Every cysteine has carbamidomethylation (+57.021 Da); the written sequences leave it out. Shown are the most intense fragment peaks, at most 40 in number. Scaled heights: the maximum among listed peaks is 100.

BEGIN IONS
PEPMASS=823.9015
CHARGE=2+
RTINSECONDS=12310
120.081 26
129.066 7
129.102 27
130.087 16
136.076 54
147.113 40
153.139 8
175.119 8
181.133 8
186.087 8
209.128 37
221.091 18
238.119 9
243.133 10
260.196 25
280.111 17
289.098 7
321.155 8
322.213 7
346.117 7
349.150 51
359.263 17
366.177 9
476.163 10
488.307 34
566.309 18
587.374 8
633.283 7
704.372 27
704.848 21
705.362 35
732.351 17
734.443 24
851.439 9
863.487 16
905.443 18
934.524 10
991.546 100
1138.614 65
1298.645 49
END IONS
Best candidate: YGQCFGAEFVEVIK - 0.99
Calculated mass: 1645.7810 Da
Mass error: +4.5 ppm
Intensity explained: 72%
Order not shown by the fragments: Y1-G2
Peak identities: [(147.11, "y1"), (260.20, "y2"), (359.26, "y3"), (488.31, "y4"), (587.37, "y5"), (734.44, "y6"), (863.49, "y7"), (934.52, "y8"), (991.55, "y9"), (1138.61, "y10"), (1298.65, "y11"), (221.09, "b2"), (349.15, "b3"), (129.10, "y1-H2O"), (130.09, "y1-NH3"), (704.85, "y12-H2O^2"), (321.16, "a3"), (129.07, "int. GA"), (186.09, "int. GQ"), (289.10, "int. QC"), (346.12, "int. GQC"), (120.08, "imm F"), (136.08, "imm Y")]

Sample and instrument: Source organism: Homo sapiens. The sample: material: peripheral blood mononuclear cell nuclear extract; treatment: none (nuclear proteome); extract: nuclear extract, FASP digest; method: label-free, SAX fractionation; fraction: SAX pH 6. Ions fragmented via HCD.